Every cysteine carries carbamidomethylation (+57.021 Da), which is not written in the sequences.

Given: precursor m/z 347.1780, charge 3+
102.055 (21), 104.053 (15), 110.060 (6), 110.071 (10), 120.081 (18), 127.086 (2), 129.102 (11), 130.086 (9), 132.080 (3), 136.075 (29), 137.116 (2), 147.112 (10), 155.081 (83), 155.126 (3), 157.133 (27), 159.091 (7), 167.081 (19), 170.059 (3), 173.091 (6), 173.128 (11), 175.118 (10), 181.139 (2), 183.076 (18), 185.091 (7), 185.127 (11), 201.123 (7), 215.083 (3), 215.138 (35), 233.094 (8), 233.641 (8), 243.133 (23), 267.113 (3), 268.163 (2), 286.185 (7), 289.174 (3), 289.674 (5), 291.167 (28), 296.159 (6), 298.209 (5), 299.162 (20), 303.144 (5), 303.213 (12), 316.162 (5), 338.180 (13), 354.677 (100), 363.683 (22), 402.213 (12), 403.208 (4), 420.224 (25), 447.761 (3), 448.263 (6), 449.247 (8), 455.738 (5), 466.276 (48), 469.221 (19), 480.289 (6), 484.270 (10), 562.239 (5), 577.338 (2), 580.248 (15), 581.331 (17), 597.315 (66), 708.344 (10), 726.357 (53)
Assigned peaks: {"a1": 102.055, "imm(M)": 104.053, "y1-H2O": 129.102, "y1-NH3": 130.086, "imm(Y)": 136.075, "y1": 147.112, "internal-AL-CO": 157.133, "a2": 173.091, "b2-H2O": 183.076, "internal-AL": 185.127, "internal-LE-CO": 215.138, "y3 2+": 233.641, "internal-LE": 243.133, "y2-NH3": 286.185, "b3-H2O": 296.159, "y4 2+": 299.162, "y2": 303.213, "y5-H2O 2+": 354.677, "y5 2+": 363.683, "y6 2+": 420.224, "y3-H2O": 448.263, "y3-NH3": 449.247, "y7 2+": 455.738, "y3": 466.276, "internal-EMYR": 580.248, "y4": 597.315, "y5-H2O": 708.344, "y5": 726.357}
Candidate: EALEMYRK [high]
Modified residues: none
Explained intensity: 64%
Neutral mass: 1038.512 Da

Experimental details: Species of origin: Homo sapiens. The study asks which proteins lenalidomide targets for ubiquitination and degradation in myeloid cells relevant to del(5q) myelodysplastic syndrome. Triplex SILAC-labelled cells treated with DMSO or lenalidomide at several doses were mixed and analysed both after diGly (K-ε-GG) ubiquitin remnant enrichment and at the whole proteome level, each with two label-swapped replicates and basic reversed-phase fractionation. Proteins were digested with trypsin. Fragmentation was carried out by HCD.